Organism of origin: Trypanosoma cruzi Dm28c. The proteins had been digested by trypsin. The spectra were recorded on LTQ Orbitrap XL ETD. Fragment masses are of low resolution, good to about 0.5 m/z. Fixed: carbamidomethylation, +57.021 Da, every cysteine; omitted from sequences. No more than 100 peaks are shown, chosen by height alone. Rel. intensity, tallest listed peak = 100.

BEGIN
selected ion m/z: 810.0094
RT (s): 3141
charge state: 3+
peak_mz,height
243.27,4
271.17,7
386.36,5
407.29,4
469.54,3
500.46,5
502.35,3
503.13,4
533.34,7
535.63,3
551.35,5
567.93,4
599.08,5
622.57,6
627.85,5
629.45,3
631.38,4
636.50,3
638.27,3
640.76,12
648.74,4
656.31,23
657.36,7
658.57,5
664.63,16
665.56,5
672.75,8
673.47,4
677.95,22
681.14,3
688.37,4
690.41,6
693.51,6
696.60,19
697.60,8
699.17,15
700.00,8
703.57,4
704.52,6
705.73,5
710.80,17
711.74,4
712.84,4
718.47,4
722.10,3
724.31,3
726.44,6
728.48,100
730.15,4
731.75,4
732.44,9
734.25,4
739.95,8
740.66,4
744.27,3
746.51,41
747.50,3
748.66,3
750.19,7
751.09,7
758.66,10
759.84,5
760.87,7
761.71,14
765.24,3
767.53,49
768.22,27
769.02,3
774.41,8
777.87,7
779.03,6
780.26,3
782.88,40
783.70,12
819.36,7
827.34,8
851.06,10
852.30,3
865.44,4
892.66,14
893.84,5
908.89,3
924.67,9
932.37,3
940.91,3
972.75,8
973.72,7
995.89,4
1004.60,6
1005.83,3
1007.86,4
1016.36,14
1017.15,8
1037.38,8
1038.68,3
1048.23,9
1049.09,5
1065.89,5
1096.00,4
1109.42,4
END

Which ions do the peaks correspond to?
y11++ or b12-H2O++ (696.60) | y17+++ (699.17) | b6+ (728.48) | y6+ (819.36) | y14++ (851.06) | b7+ (865.44) | y15++ (924.67) | b9+ (1037.38) | y17++ (1048.23)

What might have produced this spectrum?
FSVSCM[Oxidation]HGDM[Oxidation]PQAERDEIMR
Assignment confidence: 98%

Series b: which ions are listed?
b6, b7 and b9.

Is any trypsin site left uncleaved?
Uncut after R15; total 1.